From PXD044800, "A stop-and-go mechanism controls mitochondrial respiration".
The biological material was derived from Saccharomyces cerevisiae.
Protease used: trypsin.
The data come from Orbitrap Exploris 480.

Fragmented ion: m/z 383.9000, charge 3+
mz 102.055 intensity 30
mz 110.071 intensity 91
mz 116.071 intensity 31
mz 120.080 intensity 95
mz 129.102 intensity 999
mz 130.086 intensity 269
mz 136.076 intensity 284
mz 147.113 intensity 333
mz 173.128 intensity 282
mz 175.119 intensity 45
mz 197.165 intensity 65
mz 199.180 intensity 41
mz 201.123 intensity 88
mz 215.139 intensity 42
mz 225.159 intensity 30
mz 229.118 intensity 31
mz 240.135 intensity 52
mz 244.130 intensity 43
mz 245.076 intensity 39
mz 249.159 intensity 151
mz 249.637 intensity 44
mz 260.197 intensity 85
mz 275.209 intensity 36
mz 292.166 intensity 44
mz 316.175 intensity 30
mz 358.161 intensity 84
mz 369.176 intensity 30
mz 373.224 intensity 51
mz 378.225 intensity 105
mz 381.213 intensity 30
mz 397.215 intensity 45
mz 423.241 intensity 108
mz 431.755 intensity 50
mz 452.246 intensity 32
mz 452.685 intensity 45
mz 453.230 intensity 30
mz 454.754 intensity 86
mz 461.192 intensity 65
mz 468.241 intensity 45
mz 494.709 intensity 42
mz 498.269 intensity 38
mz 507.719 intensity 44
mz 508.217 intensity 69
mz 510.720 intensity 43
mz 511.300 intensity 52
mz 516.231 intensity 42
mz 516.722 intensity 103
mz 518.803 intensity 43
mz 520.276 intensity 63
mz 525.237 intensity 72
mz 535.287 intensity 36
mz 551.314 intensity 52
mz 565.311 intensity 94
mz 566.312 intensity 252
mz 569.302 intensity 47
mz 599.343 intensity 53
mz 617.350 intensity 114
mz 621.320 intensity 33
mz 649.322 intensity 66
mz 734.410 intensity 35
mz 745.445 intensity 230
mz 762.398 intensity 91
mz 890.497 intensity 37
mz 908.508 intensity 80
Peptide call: KLYKDEIIK (confidence 99%)
Formula: C54H92N12O15
Monoisotopic mass: 1148.6805 Da
Precursor error: -2.0 ppm
Intensity explained: 51%
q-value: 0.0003
Protein match: Dihydrolipoyllysine-residue succinyltransferase component of 2-oxoglutarate dehydrogenase complex, mitochondrial (KGD2, P19262)
Location: 277-285
Neutral mass: 1148.678 Da
Residues whose order the peaks leave open: D5-I7
Annotated peaks: 102.055 is imm. E; 129.102 is y1-H2O; 130.086 is y1-NH3; 136.076 is imm. Y; 147.113 is y1; 225.159 is b2-NH3; 260.197 is y2; 316.175 is b5-NH3(2+); 358.161 is internal DEI; 373.224 is y6(2+); 378.225 is prec-NH3(3+); 454.754 is y7(2+); 511.300 is y8(2+); 520.276 is internal LYKD; 599.343 is y5-H2O; 617.350 is y5; 745.445 is y6; 890.497 is b7; 908.508 is y7